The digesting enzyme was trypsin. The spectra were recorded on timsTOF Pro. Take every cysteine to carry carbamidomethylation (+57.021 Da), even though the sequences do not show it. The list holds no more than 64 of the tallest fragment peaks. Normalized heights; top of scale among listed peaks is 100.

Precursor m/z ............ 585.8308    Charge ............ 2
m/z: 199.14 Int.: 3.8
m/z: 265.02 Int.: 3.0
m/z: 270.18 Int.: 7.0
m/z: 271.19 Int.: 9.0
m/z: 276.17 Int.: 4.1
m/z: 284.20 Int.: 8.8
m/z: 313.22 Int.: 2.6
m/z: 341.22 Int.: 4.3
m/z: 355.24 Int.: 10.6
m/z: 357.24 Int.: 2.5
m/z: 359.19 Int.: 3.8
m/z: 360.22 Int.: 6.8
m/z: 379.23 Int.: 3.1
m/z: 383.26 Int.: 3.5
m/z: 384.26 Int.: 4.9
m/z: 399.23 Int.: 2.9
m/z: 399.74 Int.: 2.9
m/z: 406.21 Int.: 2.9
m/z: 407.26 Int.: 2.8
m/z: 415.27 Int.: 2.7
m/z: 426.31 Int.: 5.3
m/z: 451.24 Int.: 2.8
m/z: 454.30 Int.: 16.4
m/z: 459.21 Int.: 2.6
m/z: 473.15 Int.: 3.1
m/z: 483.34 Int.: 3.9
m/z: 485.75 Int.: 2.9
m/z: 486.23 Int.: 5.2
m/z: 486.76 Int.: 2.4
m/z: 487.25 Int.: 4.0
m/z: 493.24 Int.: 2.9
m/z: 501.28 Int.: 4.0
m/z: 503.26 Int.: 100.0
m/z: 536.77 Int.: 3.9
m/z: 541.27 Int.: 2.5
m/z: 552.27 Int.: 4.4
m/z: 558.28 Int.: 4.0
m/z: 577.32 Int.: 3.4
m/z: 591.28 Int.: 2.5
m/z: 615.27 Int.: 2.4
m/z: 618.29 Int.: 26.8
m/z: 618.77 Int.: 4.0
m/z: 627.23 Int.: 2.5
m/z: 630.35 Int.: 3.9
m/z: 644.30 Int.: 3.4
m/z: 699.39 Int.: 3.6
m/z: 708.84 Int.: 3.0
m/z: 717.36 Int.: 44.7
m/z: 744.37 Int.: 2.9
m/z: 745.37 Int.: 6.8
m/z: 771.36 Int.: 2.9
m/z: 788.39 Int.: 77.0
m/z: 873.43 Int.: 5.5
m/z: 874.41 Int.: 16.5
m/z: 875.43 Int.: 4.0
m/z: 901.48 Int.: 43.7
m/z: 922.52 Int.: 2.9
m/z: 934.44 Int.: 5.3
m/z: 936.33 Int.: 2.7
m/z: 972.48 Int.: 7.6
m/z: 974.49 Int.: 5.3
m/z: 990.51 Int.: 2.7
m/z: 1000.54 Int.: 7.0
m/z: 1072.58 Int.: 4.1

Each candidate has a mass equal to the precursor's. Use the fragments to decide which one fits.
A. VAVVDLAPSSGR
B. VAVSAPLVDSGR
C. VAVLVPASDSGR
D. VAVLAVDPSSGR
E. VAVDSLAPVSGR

Best fit: D
A count of matched b and y ions gives 6 for A, 4 for B, 6 for C, 11 for D and 4 for E.

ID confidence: 99%
Ions assigned:
406.21,y4
503.26,y5
618.29,y6
717.36,y7
788.39,y8
901.48,y9
451.24,y9++
1000.54,y10
270.18,b3
383.26,b4
454.30,b5
486.23,y5-NH3
771.36,y8-NH3
577.32,p-NH3++
284.20,internal-AVL
355.24,internal-AVLA